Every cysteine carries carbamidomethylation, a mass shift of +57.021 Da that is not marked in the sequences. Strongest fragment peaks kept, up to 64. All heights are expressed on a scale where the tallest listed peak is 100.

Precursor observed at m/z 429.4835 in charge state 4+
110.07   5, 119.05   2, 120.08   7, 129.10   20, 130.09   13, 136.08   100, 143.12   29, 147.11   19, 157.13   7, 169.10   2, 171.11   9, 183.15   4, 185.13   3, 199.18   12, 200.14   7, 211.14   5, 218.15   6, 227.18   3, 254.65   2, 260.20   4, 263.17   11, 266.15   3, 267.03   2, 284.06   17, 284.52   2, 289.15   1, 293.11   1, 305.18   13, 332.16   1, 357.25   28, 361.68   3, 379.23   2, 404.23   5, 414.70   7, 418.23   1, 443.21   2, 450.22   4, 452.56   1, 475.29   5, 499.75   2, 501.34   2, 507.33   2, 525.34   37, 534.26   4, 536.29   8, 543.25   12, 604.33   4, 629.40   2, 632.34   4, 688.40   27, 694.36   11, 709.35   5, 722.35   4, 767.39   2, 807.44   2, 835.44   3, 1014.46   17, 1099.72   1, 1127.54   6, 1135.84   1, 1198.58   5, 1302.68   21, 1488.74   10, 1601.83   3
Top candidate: ILADIREHYEAVSAK
Estimated confidence: tentative
Other contenders: IIADIREHYEAVSAK, tentative
Mass alone cannot separate the I and L versions.
Labelled peaks (best match):
* 110.07 = imm H
* 129.10 = y1-H2O
* 130.09 = y1-NH3
* 136.08 = imm Y
* 147.11 = y1
* 199.18 = a2
* 200.14 = y2-H2O
* 218.15 = y2
* 227.18 = b2
* 305.18 = y3
* 475.29 = y5
* 536.29 = int. IREH
* 604.33 = y6
* 709.35 = y12++
* 767.39 = y7
* 1302.68 = y11
* 1488.74 = y13
* 1601.83 = y14

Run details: Source species: Danio rerio. The study tests how loss of Opa1, the gene behind autosomal optic atrophy, affects mitochondrial proteins in vivo, using zebrafish opa1 crispant larvae. Heads of opa1 crispant and buffer-injected control larvae at about 123 hours post fertilisation were compared by label-free proteomics. The sample: material: larval heads. The proteins were cleaved with trypsin. Instrument used: Q Exactive. Note that fragments of known charge are reported as if singly charged.